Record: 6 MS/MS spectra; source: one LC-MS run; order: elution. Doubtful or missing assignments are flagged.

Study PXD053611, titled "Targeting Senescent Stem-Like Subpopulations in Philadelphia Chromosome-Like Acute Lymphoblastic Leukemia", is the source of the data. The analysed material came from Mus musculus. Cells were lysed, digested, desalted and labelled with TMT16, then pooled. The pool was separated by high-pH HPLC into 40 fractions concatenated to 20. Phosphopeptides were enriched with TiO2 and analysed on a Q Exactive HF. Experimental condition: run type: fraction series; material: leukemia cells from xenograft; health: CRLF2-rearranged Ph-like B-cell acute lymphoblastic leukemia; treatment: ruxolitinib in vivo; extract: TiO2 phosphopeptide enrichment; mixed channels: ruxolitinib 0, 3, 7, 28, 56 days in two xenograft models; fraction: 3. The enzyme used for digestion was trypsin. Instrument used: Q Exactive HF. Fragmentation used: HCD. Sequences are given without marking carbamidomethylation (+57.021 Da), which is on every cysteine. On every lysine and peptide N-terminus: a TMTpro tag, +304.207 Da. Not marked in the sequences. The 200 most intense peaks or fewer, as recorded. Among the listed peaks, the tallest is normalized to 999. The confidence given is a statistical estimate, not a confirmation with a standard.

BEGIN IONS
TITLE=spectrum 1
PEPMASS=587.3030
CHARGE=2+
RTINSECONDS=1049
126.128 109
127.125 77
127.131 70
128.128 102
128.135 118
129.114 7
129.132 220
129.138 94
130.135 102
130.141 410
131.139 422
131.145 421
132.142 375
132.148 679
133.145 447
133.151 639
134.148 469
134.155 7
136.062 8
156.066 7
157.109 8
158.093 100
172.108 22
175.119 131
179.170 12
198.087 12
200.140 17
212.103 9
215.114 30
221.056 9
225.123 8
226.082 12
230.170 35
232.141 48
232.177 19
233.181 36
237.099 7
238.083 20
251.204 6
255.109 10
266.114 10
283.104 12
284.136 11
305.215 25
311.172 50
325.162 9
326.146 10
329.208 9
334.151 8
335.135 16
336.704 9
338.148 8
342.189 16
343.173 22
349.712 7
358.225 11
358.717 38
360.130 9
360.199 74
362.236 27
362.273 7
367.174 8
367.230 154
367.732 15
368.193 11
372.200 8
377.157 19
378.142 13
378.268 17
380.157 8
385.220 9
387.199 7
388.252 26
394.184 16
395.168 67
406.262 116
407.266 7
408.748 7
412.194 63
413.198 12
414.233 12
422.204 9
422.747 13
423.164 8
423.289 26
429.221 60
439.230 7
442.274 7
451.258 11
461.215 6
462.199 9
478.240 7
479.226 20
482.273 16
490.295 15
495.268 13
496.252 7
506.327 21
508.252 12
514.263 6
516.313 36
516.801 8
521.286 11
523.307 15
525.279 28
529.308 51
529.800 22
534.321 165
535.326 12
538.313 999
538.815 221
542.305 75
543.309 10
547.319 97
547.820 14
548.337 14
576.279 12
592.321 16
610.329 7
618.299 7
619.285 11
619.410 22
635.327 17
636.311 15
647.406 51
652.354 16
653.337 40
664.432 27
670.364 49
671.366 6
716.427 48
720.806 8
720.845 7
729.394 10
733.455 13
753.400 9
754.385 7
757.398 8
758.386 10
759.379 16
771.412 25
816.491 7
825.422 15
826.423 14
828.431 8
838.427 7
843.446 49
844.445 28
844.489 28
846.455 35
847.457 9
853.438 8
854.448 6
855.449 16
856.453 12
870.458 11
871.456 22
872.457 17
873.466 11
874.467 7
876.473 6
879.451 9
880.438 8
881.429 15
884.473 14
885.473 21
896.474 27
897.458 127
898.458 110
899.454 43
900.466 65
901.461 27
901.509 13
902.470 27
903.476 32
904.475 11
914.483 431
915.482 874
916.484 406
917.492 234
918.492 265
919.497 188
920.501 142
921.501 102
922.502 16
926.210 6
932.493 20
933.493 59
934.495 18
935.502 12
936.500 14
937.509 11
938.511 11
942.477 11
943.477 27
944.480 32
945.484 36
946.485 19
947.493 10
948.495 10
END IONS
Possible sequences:
  TQS(+79.97)IQGR [moderate, 70%]
Fragment matches: 175.119: y1 +R, 232.141: y2 +G, 360.199: y3 +Q, 406.262: b1 +T, 534.321: b2 +Q, 157.109: y1-H2O, 158.093: y1-NH3, 215.114: y2-NH3, 342.189: y3-H2O, 343.173: y3-NH3, 542.305: y5-H3PO4, 670.364: y6-H3PO4, 516.313: b2-H2O, 716.427: b4-H3PO4, 844.489: b5-H3PO4, 901.509: b6-H3PO4, 378.268: a1, 506.327: a2, 538.313: p-H3PO4++, 129.114: Imm-R, 305.215: cleaved tag, 126.128: tag reporter, 127.125: tag reporter, 127.131: tag reporter, 128.128: tag reporter, 128.135: tag reporter, 129.132: tag reporter, 129.138: tag reporter, 130.135: tag reporter, 130.141: tag reporter, 131.139: tag reporter, 131.145: tag reporter, 132.142: tag reporter, 132.148: tag reporter, 133.145: tag reporter, 133.151: tag reporter, 134.148: tag reporter, 134.155: tag reporter, 407.266: b1 isotope, 535.326: b2 isotope, 538.815: p-H3PO4++ isotope, 543.309: y5-H3PO4 isotope, 671.366: y6-H3PO4 isotope

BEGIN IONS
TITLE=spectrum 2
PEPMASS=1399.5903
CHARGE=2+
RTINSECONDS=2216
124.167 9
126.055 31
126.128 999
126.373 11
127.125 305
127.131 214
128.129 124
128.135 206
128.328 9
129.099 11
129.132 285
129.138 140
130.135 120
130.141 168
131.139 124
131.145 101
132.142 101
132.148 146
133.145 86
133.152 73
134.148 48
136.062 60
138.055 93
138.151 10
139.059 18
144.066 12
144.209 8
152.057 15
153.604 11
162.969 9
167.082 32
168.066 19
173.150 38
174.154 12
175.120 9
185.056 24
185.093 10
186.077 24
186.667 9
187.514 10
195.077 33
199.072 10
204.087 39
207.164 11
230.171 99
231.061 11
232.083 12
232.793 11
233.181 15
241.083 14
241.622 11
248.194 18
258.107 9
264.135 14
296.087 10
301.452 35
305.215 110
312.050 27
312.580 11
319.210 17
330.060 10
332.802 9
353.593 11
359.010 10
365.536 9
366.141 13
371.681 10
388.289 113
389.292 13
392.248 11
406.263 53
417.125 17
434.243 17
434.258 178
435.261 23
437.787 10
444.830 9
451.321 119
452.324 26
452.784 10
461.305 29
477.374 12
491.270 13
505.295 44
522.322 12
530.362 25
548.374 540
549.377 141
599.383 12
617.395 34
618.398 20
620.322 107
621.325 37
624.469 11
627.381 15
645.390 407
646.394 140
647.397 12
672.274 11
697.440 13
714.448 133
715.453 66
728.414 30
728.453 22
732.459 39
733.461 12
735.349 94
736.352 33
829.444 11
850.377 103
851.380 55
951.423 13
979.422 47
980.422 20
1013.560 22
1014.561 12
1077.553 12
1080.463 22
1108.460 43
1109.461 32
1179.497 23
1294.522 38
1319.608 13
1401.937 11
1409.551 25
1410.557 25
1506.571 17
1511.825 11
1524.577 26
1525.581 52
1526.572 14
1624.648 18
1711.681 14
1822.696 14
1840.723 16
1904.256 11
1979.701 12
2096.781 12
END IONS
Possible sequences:
  EADDDEEADDDVSEM(+15.99)PS(+79.97)PK [strong, 90%]
  EADDDEEADDDVS(+79.97)EM(+15.99)PSPK [very weak, 10%]
The doubt is over which residue is modified.
Modifications: oxidation on M15 and phosphorylation on S17; Intensity explained: 72%; Protein: DNA (cytosine-5)-methyltransferase 1 (Dnmt1, P13864)
Fragment matches for the first candidate: 451.321: y1 +K, 548.374: y2 +P, 434.258: b1 +E, 505.295: b2 +A, 620.322: b3 +D, 735.349: b4 +D, 850.377: b5 +D, 979.422: b6 +E, 1108.460: b7 +E, 1179.497: b8 +A, 1294.522: b9 +D, 1409.551: b10 +D, 1524.577: b11 +D, 530.362: y2-H2O, 617.395: y3-H3PO4, 714.448: y4-H3PO4, 1077.553: y7-H3PO4, 1506.571: b11-H2O, 406.263: a1, 951.423: a6, 1080.463: a7, 231.061: internal DD, 417.125: internal ADDD, 305.215: cleaved tag, 126.128: tag reporter, 127.125: tag reporter, 127.131: tag reporter, 128.129: tag reporter, 128.135: tag reporter, 129.132: tag reporter, 129.138: tag reporter, 130.135: tag reporter, 130.141: tag reporter, 131.139: tag reporter, 131.145: tag reporter, 132.142: tag reporter, 132.148: tag reporter, 133.145: tag reporter, 133.152: tag reporter, 134.148: tag reporter, 435.261: b1 isotope, 452.324: y1 isotope, 549.377: y2 isotope, 618.398: y3-H3PO4 isotope, 621.325: b3 isotope, 715.453: y4-H3PO4 isotope, 736.352: b4 isotope, 851.380: b5 isotope, 980.422: b6 isotope, 1109.461: b7 isotope, 1410.557: b10 isotope

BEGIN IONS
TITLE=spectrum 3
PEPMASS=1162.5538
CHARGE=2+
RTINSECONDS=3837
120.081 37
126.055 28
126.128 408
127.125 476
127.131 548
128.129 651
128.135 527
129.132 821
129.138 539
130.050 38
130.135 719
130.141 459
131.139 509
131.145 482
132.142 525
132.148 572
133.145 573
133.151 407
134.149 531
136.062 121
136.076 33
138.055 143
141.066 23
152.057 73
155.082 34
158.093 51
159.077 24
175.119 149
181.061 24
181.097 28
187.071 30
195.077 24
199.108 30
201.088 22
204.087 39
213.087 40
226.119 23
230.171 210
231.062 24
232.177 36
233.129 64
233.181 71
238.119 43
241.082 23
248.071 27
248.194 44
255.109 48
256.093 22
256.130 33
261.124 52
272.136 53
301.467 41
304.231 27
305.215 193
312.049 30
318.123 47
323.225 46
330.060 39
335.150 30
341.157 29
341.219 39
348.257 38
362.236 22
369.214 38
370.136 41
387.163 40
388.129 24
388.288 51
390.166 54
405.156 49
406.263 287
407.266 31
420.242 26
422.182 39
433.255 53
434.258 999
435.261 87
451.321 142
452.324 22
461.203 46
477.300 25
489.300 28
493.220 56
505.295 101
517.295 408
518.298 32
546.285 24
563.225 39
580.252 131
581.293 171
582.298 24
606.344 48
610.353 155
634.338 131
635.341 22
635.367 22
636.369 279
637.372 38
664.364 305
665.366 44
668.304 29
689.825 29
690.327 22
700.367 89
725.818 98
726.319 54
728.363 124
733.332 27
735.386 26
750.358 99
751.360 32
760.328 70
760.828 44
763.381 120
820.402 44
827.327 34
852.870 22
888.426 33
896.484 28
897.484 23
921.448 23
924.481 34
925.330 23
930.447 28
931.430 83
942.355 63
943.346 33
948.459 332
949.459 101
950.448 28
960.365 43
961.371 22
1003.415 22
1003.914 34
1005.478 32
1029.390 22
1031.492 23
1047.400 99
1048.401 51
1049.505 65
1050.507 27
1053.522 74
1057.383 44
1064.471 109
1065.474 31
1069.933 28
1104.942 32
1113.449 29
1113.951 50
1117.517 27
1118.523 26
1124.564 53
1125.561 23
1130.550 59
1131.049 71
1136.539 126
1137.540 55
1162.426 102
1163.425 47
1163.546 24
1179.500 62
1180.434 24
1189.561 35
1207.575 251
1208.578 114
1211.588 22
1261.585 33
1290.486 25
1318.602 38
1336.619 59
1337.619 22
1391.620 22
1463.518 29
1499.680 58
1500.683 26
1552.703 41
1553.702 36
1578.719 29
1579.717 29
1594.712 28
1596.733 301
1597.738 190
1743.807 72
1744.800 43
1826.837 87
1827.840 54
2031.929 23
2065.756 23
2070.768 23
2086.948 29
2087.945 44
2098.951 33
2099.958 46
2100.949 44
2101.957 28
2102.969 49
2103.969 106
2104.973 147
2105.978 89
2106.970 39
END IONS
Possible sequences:
  EM(+15.99)FPYEASTPTGISASCR [very strong, 99%]
Modifications: oxidation on M2; Intensity explained: 74%; Protein: Lamina-associated polypeptide 2, isoforms beta/delta/epsilon/gamma (Tmpo, Q61029)
Fragment matches: 175.119: y1 +R, 335.150: y2 +C, 422.182: y3 +S, 493.220: y4 +A, 580.252: y5 +S, 750.358: y7 +GI, 948.459: y9 +PT, 1049.505: y10 +T, 1136.539: y11 +S, 1207.575: y12 +A, 1336.619: y13 +E, 1499.680: y14 +Y, 1596.733: y15 +P, 1743.807: y16 +F, 434.258: b1 +E, 581.293: b2 +M(+15.99), 728.363: b3 +F, 1117.517: b6 +PYE, 158.093: y1-NH3, 318.123: y2-NH3, 405.156: y3-NH3, 563.225: y5-NH3, 733.332: y7-NH3, 930.447: y9-H2O, 931.430: y9-NH3, 1031.492: y10-H2O, 1189.561: y12-H2O, 1318.602: y13-H2O, 1578.719: y15-H2O, 1826.837: y17-CH4SO, 517.295: b2-CH4SO, 664.364: b3-CH4SO, 924.481: b5-CH4SO, 1053.522: b6-CH4SO, 1124.564: b7-CH4SO, 1211.588: b8-CH4SO, 406.263: a1, 700.367: a3, 1130.550: p-CH4SO++, 141.066: internal AS-H2O, 159.077: internal AS, 181.097: internal TP-H2O, 199.108: internal TP, 201.088: internal EA, 233.129: internal PY-CO, 238.119: internal PTG-H2O, 248.071: internal SC, 256.130: internal PTG, 261.124: internal PY, 369.214: internal PTGI, 390.166: internal PYE, 461.203: internal PYEA, 120.081: Imm-F, 136.076: Imm-Y, 305.215: cleaved tag, 126.128: tag reporter, 127.125: tag reporter, 127.131: tag reporter, 128.129: tag reporter, 128.135: tag reporter, 129.132: tag reporter, 129.138: tag reporter, 130.135: tag reporter, 130.141: tag reporter, 131.139: tag reporter, 131.145: tag reporter, 132.142: tag reporter, 132.148: tag reporter, 133.145: tag reporter, 133.151: tag reporter, 134.149: tag reporter, 407.266: a1 isotope, 435.261: b1 isotope, 518.298: b2-CH4SO isotope, 582.298: b2 isotope, 665.366: b3-CH4SO isotope, 751.360: y7 isotope, 949.459: y9 isotope, 1050.507: y10 isotope, 1118.523: b6 isotope, 1125.561: b7-CH4SO isotope, 1131.049: p-CH4SO++ isotope, 1137.540: y11 isotope, 1208.578: y12 isotope, 1337.619: y13 isotope, 1500.683: y14 isotope, 1579.717: y15-H2O isotope, 1597.738: y15 isotope, 1744.800: y16 isotope, 1827.840: y17-CH4SO isotope

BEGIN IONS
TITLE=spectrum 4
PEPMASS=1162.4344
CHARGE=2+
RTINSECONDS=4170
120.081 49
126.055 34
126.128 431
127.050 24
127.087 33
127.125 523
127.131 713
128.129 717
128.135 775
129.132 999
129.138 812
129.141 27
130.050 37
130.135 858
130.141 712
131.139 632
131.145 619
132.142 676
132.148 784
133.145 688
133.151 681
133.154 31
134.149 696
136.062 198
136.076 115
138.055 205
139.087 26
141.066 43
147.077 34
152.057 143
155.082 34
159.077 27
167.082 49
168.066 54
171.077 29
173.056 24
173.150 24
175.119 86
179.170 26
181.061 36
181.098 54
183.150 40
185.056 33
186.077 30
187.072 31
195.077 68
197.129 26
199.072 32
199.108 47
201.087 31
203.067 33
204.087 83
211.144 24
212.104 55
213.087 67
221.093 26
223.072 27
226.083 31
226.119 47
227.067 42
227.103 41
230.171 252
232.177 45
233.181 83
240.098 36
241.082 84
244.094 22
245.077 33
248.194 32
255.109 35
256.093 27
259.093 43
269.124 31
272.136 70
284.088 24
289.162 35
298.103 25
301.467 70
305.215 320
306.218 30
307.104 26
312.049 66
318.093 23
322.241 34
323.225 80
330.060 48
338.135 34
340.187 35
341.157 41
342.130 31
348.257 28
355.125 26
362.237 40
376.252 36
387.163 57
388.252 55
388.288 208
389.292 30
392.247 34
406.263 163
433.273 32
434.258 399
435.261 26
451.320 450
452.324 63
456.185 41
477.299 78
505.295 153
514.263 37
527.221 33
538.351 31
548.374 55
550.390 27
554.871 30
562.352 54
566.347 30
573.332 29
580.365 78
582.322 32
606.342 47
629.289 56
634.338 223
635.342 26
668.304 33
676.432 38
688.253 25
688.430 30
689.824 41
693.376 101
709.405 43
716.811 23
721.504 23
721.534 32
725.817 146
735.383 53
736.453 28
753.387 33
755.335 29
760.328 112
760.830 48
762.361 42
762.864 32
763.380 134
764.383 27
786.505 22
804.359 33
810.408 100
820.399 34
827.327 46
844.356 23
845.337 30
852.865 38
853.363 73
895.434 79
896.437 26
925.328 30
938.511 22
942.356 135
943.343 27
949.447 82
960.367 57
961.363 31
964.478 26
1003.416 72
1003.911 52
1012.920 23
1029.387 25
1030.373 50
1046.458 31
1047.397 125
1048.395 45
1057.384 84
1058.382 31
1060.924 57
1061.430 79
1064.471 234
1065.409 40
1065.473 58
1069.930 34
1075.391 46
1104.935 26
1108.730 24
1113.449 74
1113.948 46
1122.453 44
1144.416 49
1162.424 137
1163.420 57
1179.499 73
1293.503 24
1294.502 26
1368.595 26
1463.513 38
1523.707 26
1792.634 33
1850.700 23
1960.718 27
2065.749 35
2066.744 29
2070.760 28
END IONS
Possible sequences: unknown

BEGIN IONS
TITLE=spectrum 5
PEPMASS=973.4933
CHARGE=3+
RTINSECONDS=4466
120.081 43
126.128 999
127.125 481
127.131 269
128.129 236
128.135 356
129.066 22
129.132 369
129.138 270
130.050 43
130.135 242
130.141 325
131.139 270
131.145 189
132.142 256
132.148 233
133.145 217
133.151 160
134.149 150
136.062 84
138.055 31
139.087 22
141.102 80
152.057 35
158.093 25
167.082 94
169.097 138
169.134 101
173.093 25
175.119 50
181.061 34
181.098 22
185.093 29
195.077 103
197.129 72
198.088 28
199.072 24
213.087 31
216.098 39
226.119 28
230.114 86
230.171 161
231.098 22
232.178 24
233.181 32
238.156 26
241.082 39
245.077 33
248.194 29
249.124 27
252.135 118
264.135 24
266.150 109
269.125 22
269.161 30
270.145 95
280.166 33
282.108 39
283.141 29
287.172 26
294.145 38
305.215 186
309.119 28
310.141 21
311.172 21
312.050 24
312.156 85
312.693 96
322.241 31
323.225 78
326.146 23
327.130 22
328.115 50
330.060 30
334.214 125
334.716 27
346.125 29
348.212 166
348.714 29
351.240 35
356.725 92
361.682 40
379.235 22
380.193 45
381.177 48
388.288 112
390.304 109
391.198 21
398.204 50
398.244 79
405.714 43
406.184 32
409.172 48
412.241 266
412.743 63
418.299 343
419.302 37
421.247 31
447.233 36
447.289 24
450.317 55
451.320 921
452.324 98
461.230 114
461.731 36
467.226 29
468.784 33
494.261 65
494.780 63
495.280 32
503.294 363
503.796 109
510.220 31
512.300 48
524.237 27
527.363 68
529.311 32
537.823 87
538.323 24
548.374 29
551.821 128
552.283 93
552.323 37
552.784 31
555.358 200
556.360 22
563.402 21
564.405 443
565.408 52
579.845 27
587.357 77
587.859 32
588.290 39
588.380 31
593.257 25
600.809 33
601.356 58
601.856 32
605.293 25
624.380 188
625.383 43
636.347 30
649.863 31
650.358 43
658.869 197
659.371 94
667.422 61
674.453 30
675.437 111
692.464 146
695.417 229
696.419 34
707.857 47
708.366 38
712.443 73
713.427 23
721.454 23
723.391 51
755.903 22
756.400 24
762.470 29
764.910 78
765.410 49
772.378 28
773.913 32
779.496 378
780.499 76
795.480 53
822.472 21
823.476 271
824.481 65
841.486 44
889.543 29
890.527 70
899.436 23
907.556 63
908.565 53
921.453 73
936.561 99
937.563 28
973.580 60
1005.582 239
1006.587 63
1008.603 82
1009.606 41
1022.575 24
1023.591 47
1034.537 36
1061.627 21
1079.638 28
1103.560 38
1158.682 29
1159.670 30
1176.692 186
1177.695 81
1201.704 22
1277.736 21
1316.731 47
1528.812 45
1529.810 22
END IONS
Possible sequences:
  LHS(+79.97)AQLS(+79.97)PVDETPATQSQLK [very strong, 98%]
Modifications: phosphorylation on S3 and phosphorylation on S7; Intensity explained: 69%; Protein: Centromere protein U (Cenpu, Q8C4M7)
Fragment matches: 451.320: y1 +K, 564.405: y2 +L, 692.464: y3 +Q, 779.496: y4 +S, 907.556: y5 +Q, 1008.603: y6 +T, 1079.638: y7 +A, 1176.692: y8 +P, 1277.736: y9 +T, 418.299: b1 +L, 555.358: b2 +H, 361.682: b3++ +S(+79.97), 921.453: b5 +AQ, 461.230: b5++, 1034.537: b6 +L, 674.453: y3-H2O, 675.437: y3-NH3, 762.470: y4-NH3, 889.543: y5-H2O, 890.527: y5-NH3, 1061.627: y7-H2O, 1158.682: y8-H2O, 1159.670: y8-NH3, 579.845: y8-H2O++, 624.380: b3-H3PO4, 312.693: b3-H3PO4++, 695.417: b4-H3PO4, 348.212: b4-H3PO4++, 823.476: b5-H3PO4, 412.241: b5-H3PO4++, 936.561: b6-H3PO4, 468.784: b6-H3PO4++, 1103.560: b7-H3PO4, 552.283: b7-H3PO4++, 600.809: b8-H3PO4++, 707.857: b10-H3PO4++, 772.378: b11-H3PO4++, 390.304: a1, 527.363: a2, 141.102: internal PA-CO, 169.097: internal PA, 169.134: internal PV-CO, 173.093: internal AT, 197.129: internal PV, 198.088: internal QS-H2O, 213.087: internal ET-H2O, 216.098: internal QS, 230.114: internal TQ, 231.098: internal ET, 245.077: internal DE, 252.135: internal TPA-H2O, 270.145: internal TPA, 312.156: internal PVD, 328.115: internal DET-H2O, 346.125: internal DET, 398.204: internal PATQ, 305.215: cleaved tag, 126.128: tag reporter, 127.125: tag reporter, 127.131: tag reporter, 128.129: tag reporter, 128.135: tag reporter, 129.132: tag reporter, 129.138: tag reporter, 130.135: tag reporter, 130.141: tag reporter, 131.139: tag reporter, 131.145: tag reporter, 132.142: tag reporter, 132.148: tag reporter, 133.145: tag reporter, 133.151: tag reporter, 134.149: tag reporter, 348.714: b4-H3PO4++ isotope, 412.743: b5-H3PO4++ isotope, 419.302: b1 isotope, 452.324: y1 isotope, 461.731: b5++ isotope, 552.784: b7-H3PO4++ isotope, 556.360: b2 isotope, 565.408: y2 isotope, 625.383: b3-H3PO4 isotope, 696.419: b4-H3PO4 isotope, 780.499: y4 isotope, 824.481: b5-H3PO4 isotope, 908.565: y5 isotope, 937.563: b6-H3PO4 isotope, 1009.606: y6 isotope, 1177.695: y8 isotope

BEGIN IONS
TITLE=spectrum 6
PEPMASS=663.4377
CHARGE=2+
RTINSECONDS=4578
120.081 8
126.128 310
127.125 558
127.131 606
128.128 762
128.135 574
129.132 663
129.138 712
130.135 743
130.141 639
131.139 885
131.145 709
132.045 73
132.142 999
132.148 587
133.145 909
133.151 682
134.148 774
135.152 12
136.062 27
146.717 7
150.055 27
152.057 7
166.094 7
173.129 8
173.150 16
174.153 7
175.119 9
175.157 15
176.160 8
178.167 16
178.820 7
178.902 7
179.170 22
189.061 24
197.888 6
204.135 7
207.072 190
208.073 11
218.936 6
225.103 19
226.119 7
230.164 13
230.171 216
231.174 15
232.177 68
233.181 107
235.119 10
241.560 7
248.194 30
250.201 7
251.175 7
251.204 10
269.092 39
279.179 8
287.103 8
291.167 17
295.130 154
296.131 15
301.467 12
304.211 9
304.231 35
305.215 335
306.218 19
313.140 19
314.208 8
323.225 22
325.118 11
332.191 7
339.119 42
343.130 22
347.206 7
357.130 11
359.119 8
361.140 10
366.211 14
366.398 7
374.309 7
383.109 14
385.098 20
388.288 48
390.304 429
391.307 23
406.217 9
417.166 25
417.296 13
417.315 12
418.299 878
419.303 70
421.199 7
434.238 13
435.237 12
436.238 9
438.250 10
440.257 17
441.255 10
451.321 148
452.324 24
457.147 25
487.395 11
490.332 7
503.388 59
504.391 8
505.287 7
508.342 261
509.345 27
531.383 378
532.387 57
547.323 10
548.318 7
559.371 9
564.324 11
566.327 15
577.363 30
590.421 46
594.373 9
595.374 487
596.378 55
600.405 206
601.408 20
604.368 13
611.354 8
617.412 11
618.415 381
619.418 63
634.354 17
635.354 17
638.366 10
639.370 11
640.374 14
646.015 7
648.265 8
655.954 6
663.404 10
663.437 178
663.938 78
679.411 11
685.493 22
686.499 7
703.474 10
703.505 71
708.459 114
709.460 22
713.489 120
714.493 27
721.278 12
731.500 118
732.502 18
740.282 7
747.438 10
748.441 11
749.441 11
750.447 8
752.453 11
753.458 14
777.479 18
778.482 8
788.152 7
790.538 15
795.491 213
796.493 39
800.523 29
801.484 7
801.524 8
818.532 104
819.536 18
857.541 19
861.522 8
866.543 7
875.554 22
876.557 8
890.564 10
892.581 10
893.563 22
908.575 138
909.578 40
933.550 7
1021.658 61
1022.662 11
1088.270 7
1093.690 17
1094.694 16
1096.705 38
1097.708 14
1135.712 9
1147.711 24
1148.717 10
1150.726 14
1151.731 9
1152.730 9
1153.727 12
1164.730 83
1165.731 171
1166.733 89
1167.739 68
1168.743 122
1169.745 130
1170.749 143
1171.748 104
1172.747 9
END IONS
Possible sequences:
  LLSLSGK [very weak, 30%]
Fragment matches: 451.321: y1 +K, 508.342: y2 +G, 595.374: y3 +S, 708.459: y4 +L, 795.491: y5 +S, 908.575: y6 +L, 418.299: b1 +L, 531.383: b2 +L, 618.415: b3 +S, 731.500: b4 +L, 818.532: b5 +S, 875.554: b6 +G, 490.332: y2-H2O, 577.363: y3-H2O, 777.479: y5-H2O, 890.564: y6-H2O, 600.405: b3-H2O, 713.489: b4-H2O, 800.523: b5-H2O, 857.541: b6-H2O, 390.304: a1, 503.388: a2, 590.421: a3, 703.505: a4, 790.538: a5, 663.437: p++, 314.208: internal LSL, 305.215: cleaved tag, 126.128: tag reporter, 127.125: tag reporter, 127.131: tag reporter, 128.128: tag reporter, 128.135: tag reporter, 129.132: tag reporter, 129.138: tag reporter, 130.135: tag reporter, 130.141: tag reporter, 131.139: tag reporter, 131.145: tag reporter, 132.142: tag reporter, 132.148: tag reporter, 133.145: tag reporter, 133.151: tag reporter, 134.148: tag reporter, 135.152: tag reporter, 306.218: cleaved tag isotope, 391.307: a1 isotope, 419.303: b1 isotope, 452.324: y1 isotope, 504.391: a2 isotope, 509.345: y2 isotope, 532.387: b2 isotope, 596.378: y3 isotope, 601.408: b3-H2O isotope, 619.418: b3 isotope, 663.938: p++ isotope, 709.460: y4 isotope, 714.493: b4-H2O isotope, 732.502: b4 isotope, 778.482: y5-H2O isotope, 796.493: y5 isotope, 801.524: b5-H2O isotope, 819.536: b5 isotope, 876.557: b6 isotope, 909.578: y6 isotope